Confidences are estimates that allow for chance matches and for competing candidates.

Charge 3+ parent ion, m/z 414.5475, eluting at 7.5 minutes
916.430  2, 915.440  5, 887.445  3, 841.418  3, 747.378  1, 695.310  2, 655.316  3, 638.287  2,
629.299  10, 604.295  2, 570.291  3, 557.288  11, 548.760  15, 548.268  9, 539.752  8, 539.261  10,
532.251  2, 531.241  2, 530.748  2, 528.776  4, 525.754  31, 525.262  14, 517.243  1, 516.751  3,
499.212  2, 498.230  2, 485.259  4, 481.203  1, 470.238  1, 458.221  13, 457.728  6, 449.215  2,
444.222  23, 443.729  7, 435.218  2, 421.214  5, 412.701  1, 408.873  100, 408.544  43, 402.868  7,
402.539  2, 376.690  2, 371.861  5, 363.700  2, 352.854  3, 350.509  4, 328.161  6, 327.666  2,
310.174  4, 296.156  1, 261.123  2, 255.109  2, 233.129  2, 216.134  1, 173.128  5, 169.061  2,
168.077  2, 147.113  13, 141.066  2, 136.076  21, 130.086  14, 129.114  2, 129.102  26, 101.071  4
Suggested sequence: QGSKDRPYYK
Reliability: firm, 99%
Modifications: none | Theoretical neutral mass: 1240.6200 Da | Mass error: +0.5 ppm | Matched intensity: 69% | Cleavages seen: 8 of 9 | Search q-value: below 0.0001 | Source protein: Small ribosomal subunit protein bS16 (rpsP, B2UMG5) | Residues: 10-19 | Organism: Akkermansia muciniphila | Neutral mass: 1240.621 Da | Stretches of unproven order: P7-Y8
Identified fragments: 147.113: y1+ +K; 310.174: y2+ +Y; 570.291: y4+ +PY; 363.700: y5++ +R; 841.418: y6+ +D; 421.214: y6++; 485.259: y7++ +K; 528.776: y8++ +S; 352.854: y8+++; 557.288: y9++ +G; 371.861: y9+++; 548.268: b9++; 129.102: y1-H2O+; 130.086: y1-NH3+; 412.701: y6-NH3++; 168.077: b2-H2O+; 169.061: b2-NH3+; 255.109: b3-H2O+; 498.230: b5-H2O+; 499.212: b5-NH3+; 655.316: b6-NH3+; 327.666: b6-H2O++; 328.161: b6-NH3++; 376.690: b7-NH3++; 457.728: b8-H2O++; 458.221: b8-NH3++; 539.261: b9-H2O++; 539.752: b9-NH3++; 101.071: a1+; 408.544: prec-H2O+++; 408.873: prec-NH3+++; 216.134: int(SK); 233.129: int(PY-CO); 261.123: int(PY); 532.251: int(DRPY); 129.114: immonium R; 136.076: immonium Y

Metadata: This one is from Akkermansia muciniphila ATCC BAA-835. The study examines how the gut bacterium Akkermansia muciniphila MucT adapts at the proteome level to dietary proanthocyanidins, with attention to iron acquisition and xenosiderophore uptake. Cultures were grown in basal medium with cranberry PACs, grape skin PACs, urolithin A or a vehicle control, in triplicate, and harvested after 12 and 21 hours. Conditions of this sample: strain: MucT (ATCC BAA-835); material: cells; medium: basal medium; treatment: vehicle control; time: 12 h. Protease used: trypsin. Instrument: Orbitrap Exploris 480, HCD.